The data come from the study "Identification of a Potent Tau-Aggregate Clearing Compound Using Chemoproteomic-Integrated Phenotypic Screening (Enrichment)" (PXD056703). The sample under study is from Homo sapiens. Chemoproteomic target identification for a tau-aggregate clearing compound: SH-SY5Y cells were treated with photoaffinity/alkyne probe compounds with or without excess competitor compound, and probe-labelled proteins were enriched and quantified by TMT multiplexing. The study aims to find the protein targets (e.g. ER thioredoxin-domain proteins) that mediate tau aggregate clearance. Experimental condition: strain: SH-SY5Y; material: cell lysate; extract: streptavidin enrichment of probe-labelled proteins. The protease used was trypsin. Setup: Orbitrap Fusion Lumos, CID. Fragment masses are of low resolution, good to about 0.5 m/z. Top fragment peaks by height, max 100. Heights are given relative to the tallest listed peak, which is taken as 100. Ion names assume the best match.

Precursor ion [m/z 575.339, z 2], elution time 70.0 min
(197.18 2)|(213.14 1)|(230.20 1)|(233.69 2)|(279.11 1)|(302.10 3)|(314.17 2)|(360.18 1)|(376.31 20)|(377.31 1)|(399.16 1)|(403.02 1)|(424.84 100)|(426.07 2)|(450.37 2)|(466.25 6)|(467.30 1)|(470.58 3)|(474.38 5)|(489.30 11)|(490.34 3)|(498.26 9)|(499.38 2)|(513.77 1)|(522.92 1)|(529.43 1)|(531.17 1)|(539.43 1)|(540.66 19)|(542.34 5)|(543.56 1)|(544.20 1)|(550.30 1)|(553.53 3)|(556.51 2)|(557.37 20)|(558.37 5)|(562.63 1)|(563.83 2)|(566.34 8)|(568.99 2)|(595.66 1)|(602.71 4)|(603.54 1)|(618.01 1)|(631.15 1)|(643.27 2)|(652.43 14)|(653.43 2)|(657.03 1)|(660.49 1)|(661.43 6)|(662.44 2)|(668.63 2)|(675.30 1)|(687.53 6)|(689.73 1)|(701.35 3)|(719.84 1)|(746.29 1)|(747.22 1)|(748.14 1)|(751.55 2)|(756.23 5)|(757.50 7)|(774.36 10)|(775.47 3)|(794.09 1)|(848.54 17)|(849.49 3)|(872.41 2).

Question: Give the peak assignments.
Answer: 376.31 y1 +K(+229.16); 489.30 y2 +L; 652.43 y3 +Y; 848.54 y5 +PV; 424.84 y5++; 474.38 y6++ +V; 302.10 b3 +SDV; 498.26 b5 +PV; 661.43 b6 +Y; 774.36 b7 +L; 566.34 precursor-H2O++; 377.31 y1 isotope; 490.34 y2 isotope; 499.38 b5 isotope; 653.43 y3 isotope; 662.44 b6 isotope; 775.47 b7 isotope; 849.49 y5 isotope

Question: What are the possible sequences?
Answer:
#1 SDVPVYLK(+229.16), 99%

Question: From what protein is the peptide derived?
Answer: Centrosomal protein of 170 kDa (CEP170, Q5SW79), residues 359 to 366.